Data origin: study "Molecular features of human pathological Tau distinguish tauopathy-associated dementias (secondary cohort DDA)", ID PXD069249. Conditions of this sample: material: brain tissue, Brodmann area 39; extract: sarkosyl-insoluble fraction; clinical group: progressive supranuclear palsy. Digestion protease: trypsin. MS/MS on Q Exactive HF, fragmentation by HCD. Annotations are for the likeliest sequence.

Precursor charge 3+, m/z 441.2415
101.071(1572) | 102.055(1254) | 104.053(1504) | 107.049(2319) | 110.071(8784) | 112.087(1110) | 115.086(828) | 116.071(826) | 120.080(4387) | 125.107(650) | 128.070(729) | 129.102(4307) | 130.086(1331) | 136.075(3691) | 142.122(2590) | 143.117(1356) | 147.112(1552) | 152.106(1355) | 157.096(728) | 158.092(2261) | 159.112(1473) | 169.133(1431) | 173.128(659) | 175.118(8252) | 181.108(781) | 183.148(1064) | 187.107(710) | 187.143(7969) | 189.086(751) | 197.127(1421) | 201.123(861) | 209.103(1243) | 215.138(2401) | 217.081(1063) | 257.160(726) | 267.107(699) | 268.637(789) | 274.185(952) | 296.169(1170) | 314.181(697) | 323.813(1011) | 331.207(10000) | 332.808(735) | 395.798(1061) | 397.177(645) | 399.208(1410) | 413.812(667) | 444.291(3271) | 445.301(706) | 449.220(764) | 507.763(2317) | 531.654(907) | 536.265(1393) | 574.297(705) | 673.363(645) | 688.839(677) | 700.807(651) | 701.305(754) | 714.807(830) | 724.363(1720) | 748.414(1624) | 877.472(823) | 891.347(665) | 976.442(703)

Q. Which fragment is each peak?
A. 110.071: imm(H), 175.118: y1, 507.763: y8²⁺, 158.092: y1-NH3, 748.414: y6, 399.208: y3, 536.265: y4, 102.055: imm(E), 112.087: imm(R-NH3), 268.637: y4²⁺, 574.297: b5, 673.363: b6

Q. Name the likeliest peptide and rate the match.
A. PPIHEVIHSHR
Match confidence: 0.99

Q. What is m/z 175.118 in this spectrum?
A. The ion y1 accounts for m/z 175.118: the last residue (R), charge 1+.